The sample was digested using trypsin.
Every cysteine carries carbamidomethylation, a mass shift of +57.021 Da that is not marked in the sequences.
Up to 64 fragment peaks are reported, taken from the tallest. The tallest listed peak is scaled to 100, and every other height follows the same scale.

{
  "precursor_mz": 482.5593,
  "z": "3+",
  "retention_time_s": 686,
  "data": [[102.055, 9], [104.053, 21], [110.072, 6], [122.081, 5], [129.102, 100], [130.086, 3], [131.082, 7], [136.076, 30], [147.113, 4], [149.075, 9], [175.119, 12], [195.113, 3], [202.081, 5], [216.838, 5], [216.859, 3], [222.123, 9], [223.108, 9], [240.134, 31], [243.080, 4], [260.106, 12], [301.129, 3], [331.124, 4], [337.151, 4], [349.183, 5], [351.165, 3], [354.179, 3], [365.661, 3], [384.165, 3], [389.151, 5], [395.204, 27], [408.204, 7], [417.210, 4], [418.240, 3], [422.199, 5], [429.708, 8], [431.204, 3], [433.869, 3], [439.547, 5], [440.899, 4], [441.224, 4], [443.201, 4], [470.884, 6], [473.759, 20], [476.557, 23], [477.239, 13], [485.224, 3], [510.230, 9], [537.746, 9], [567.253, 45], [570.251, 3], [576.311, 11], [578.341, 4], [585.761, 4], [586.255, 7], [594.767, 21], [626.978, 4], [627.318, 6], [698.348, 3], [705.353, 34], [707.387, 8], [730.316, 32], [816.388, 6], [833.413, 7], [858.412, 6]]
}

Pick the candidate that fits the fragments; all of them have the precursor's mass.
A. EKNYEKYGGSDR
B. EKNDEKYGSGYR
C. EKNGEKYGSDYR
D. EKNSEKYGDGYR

EKNSEKYGDGYR, listed as D. Totals of matched b and y ions: 3 for A, 4 for B, 3 for C and 10 for D.

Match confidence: 99%
Peaks accounted for:
ion	m/z
a1	102.055
Y immonium	136.076
y1	175.119
internal-NS	202.081
b2-H2O	240.134
internal-NSE	331.124
b3-H2O	354.179
y6++	365.661
y3	395.204
y7++	429.708
b7-H2O++	431.204
y11+++	439.547
p-H2O+++	476.557
y8-H2O++	485.224
y4	510.230
y9++	537.746
y5	567.253
b5-H2O	570.251
y10-H2O++	585.761
y10-NH3++	586.255
y10++	594.767
b6-H2O	698.348
y6	730.316
y7	858.412